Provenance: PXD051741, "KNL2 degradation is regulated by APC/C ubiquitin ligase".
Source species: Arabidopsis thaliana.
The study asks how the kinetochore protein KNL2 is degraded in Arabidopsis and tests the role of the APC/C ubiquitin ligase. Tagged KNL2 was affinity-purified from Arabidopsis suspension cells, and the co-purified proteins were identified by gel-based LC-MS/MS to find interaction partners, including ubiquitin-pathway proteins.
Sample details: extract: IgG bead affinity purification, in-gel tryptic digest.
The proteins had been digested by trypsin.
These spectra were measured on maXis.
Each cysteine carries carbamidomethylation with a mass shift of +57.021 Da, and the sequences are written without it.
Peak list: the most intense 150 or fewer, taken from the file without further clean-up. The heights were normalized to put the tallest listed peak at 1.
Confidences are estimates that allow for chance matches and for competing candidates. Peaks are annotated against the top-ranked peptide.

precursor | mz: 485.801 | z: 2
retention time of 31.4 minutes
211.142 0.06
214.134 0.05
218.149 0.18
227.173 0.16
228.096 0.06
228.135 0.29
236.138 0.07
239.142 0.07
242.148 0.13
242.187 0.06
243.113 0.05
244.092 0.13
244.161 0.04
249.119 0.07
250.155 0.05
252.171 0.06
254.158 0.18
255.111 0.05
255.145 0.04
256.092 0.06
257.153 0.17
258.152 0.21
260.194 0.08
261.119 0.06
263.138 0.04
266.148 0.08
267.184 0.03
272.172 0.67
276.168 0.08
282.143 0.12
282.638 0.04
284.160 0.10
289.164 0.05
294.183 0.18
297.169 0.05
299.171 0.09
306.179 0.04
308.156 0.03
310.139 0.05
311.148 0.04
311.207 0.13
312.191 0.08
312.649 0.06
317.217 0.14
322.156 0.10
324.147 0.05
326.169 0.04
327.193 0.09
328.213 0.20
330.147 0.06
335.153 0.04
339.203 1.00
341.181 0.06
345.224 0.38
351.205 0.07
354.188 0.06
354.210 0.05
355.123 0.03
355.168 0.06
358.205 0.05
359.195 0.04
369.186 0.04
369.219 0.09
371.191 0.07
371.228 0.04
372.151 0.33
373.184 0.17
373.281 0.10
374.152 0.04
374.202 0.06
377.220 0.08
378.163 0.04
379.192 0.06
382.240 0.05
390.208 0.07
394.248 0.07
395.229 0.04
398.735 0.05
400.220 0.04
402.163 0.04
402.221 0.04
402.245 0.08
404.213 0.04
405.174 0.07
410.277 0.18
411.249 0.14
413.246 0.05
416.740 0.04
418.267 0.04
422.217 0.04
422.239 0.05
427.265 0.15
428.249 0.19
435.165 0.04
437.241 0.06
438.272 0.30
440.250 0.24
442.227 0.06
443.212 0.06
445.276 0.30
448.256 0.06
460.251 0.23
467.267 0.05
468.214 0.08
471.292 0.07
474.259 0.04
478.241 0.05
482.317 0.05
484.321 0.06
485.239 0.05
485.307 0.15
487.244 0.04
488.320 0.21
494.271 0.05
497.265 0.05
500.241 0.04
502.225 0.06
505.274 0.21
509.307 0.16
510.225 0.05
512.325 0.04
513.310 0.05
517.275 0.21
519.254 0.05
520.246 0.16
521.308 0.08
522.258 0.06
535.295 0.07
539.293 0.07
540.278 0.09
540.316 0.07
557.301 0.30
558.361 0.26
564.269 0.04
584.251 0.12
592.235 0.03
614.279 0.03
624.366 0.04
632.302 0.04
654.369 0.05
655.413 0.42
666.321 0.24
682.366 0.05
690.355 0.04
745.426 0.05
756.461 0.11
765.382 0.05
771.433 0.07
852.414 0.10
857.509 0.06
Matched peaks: 218.149 is y2, 317.217 is y3, 328.213 is y6^2+, 395.229 is b4-18, 427.265 is y4-18, 428.249 is y4-17, 445.276 is y4, 558.361 is y5, 655.413 is y6, 756.461 is y7, 857.509 is y8
Candidate: LTTPLQVAK
Probability: 0.90
Lower-ranked matches: none
Mods: none; Molecular formula: C44H79N11O13; Calculated mass: 969.5859 Da; Share of listed intensity explained: 13%; Bonds covered: 7 of 8; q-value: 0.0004; Neutral mass: 969.587 Da